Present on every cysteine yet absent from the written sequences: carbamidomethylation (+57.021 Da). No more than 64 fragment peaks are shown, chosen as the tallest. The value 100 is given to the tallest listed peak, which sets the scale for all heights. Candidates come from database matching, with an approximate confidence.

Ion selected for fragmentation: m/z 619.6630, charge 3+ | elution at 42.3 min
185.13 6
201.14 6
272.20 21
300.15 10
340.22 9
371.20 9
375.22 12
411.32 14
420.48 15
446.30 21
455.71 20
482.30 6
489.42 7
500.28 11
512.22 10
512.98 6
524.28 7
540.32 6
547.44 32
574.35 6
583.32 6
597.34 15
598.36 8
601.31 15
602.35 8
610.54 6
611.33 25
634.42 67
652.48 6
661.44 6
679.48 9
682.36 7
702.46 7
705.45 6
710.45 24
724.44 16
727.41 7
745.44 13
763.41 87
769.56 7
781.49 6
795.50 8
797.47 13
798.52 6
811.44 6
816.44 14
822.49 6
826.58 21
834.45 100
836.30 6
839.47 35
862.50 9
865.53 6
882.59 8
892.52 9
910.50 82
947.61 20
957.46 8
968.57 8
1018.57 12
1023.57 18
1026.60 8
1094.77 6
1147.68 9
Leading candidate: WIAEPLEALAESTASIR, 99%
Calculated monoisotopic mass: 1855.9680 Da
Precursor mass error: -0.4 ppm
Backbone bonds with an ion: 13 of 16
Ion assignments: 375.22 y3, 446.30 y4, 547.44 y5, 634.42 y6, 763.41 y7, 834.45 y8, 947.61 y9, 1018.57 y10, 1147.68 y11, 574.35 y11 2+, 679.48 y13 2+, 300.15 b2, 371.20 b3, 500.28 b4, 597.34 b5, 710.45 b6, 839.47 b7, 420.48 b7 2+, 910.50 b8, 455.71 b8 2+, 1023.57 b9, 512.22 b9 2+, 745.44 y7-H2O, 816.44 y8-H2O, 482.30 b4-H2O, 892.52 b8-H2O, 272.20 a2, 811.44 a7, 598.36 b5 iso1

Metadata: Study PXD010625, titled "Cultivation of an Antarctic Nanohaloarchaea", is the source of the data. Sample details: run type: fraction series; organism: Candidatus Nanohaloarchaeum antarcticus with Halorubrum lacusprofundi (enrichment co-culture); material: cells (whole cell protein extract); extract: SDS-PAGE gel slice, in-gel trypsin digest; fraction: gel slice 52-95 kDa. Proteins were subjected to digestion with trypsin. Instrument = Orbitrap Fusion Lumos. MS2 resolution: low (0.5 m/z tolerance).